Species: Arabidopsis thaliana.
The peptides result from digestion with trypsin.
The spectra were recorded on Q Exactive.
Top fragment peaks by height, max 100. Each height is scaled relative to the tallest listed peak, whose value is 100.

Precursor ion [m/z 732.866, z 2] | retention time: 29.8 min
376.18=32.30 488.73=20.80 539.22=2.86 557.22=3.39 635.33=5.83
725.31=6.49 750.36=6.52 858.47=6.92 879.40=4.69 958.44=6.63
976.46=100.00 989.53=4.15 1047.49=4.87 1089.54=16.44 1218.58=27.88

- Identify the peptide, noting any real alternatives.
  {"FVELPEDNTSVSK": "99%"}

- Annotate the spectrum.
  376.18: b3 | 488.73: y9^2+ | 557.22: int(PEDNT) | 635.33: y6 | 750.36: y7 | 879.40: y8 | 958.44: y9-H2O | 976.46: y9 | 1089.54: y10 | 1218.58: y11